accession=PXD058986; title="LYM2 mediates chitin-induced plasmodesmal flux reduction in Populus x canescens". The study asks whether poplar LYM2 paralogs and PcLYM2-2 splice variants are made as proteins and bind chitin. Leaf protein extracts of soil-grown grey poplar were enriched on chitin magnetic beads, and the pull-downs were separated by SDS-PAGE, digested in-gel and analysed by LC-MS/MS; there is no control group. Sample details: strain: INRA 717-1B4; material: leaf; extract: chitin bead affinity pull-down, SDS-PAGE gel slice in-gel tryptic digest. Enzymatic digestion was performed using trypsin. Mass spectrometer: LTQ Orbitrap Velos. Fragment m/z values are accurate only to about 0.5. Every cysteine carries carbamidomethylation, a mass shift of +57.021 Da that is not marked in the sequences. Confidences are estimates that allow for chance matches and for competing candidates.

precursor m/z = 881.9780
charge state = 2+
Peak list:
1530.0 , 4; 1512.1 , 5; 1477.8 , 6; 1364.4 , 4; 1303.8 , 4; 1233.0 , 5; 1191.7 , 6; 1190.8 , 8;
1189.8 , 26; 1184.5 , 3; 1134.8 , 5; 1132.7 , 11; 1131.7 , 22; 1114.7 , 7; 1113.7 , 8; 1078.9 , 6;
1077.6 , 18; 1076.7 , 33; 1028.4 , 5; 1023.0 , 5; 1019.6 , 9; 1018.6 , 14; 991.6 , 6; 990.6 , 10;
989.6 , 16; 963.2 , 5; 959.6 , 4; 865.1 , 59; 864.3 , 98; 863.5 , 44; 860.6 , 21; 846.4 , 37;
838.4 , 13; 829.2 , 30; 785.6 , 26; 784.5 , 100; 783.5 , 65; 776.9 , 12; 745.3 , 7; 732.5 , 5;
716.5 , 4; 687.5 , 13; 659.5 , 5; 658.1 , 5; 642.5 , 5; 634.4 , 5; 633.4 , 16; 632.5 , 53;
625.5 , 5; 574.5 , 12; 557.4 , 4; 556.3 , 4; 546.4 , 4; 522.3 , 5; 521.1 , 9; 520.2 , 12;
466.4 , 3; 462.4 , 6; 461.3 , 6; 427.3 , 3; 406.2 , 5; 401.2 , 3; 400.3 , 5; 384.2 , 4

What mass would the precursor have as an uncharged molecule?
1761.941 Da. Working: subtract the proton mass 1.00728 from the m/z, then multiply by 2.

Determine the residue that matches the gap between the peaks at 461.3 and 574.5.
gap=113.2; residue=leucine or isoleucine (L/I); residue mass=113.1

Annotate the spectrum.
[(632.5, "y6"), (860.6, "y8"), (989.6, "y9"), (1076.7, "y10"), (1189.8, "y11"), (716.5, "y13^2"), (461.3, "b4"), (574.5, "b5"), (687.5, "b6"), (1018.6, "b9"), (1131.7, "b10"), (1530.0, "b14"), (556.3, "b5-H2O"), (1113.7, "b10-H2O"), (546.4, "a5"), (659.5, "a6"), (633.4, "y6 13C"), (990.6, "y9 13C"), (1019.6, "b9 13C"), (1077.6, "y10 13C"), (1114.7, "b10-H2O 13C"), (1132.7, "b10 13C"), (1190.8, "y11 13C")]

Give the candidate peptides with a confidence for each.
FALEILSEDLPSTISK
Probability: 99%

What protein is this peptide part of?
Uncharacterized protein (POPTR_014G049200v4, A0A3N7G129, Populus trichocarpa), residues 517 to 532; number of other genes with the same peptide: 6.

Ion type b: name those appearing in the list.
b4, b5, b6, b9, b10 and b14.